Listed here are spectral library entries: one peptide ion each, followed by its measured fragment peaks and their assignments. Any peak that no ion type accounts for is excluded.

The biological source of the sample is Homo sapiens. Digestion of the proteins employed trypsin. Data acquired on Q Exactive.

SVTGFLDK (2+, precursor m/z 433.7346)
120.081 <2.7> immonium F
147.113 <1.5> y(1)
159.113 <23.3> a(2)
187.108 <4.9> b(2)
262.140 <9.6> y(2)
306.145 <11.9> internal TGF
375.224 <10.4> y(3)
522.292 <9.3> y(4)
579.314 <15.9> y(5)
662.349 <4.7> y(6)-H2O
680.361 <100.0> y(6)
ID confidence: almost certain

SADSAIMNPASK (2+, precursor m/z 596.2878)
129.103 <2.0> y(1)-H2O
131.082 <6.1> a(2)
147.113 <2.5> y(1)
159.077 <7.3> b(2)
203.066 <1.8> internal DS
234.146 <2.9> y(2)
256.093 <5.5> b(3)-H2O
274.104 <11.8> b(3)
305.183 <1.4> y(3)
343.124 <3.8> b(4)-H2O
361.136 <3.2> b(4)
387.188 <2.4> internal DSAI
402.235 <39.8> y(4)
414.165 <10.7> b(5)-H2O
432.174 <10.0> b(5)
499.255 <3.6> y(5)-NH3
516.279 <22.8> y(5)
647.319 <84.6> y(6)
760.402 <100.0> y(7)
831.441 <54.0> y(8)
918.476 <47.5> y(9)
1033.501 <65.8> y(10)
ID confidence: almost certain

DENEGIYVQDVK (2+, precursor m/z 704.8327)
129.102 <1.6> y(1)-H2O
130.086 <1.1> y(1)-NH3
136.076 <1.6> immonium Y
147.113 <2.2> y(1)
217.082 <9.5> a(2)
226.083 <5.5> internal EN-H2O
244.093 <9.1> internal EN
245.077 <10.4> b(2)
246.181 <4.9> y(2)
301.114 <4.3> internal NEG
334.178 <1.8> internal GIY
341.109 <1.3> b(3)-H2O
343.161 <4.2> internal VQD
359.120 <4.3> b(3)
361.210 <9.0> y(3)
472.242 <7.0> y(4)-NH3
488.157 <2.4> b(4)
489.268 <13.2> y(4)
506.225 <12.3> internal YVQD
528.162 <3.4> b(5)-NH3
588.334 <15.0> y(5)
751.400 <91.2> y(6)
864.486 <16.6> y(7)
921.503 <100.0> y(8)
ID confidence: almost certain

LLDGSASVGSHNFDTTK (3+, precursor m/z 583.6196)
120.081 <1.1> immonium F
199.181 <10.8> a(2)
227.175 <2.5> b(2)
242.077 <2.4> internal DGS-H2O
248.161 <1.2> y(2)
260.087 <2.6> internal DGS
349.208 <3.9> y(3)
464.234 <2.1> y(4)
503.734 <4.8> y(9)^2
553.270 <4.8> y(10)^2
596.783 <10.6> y(11)^2
611.307 <4.5> y(5)
704.333 <11.9> y(14)^2
725.346 <12.2> y(6)
752.836 <6.2> y(15)-H2O^2
761.841 <23.8> y(15)^2
949.432 <13.7> y(8)
988.445 <11.9> y(9)-H2O
1006.461 <100.0> y(9)
1105.525 <30.6> y(10)
1192.561 <43.2> y(11)
ID confidence: almost certain

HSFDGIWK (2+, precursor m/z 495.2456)
120.081 <1.3> immonium F
129.103 <5.5> y(1)-H2O
130.087 <7.3> y(1)-NH3
147.113 <9.5> y(1)
159.092 <31.1> immonium W
197.104 <2.5> a(2)
225.098 <20.9> b(2)
235.108 <2.5> internal SF
316.166 <10.4> y(2)-NH3
320.125 <3.6> internal FDG
333.192 <52.9> y(2)
372.167 <4.8> b(3)
407.157 <12.8> internal SFDG
469.182 <6.0> b(4)-H2O
486.240 <16.5> prec-H2O^2
487.194 <17.6> b(4)
503.298 <26.0> y(4)
526.206 <16.5> b(5)-H2O
544.215 <48.2> b(5)
629.305 <98.5> a(6)
639.289 <67.8> b(6)-H2O
657.300 <95.3> b(6)
765.396 <33.7> y(6)
852.426 <100.0> y(7)
ID confidence: almost certain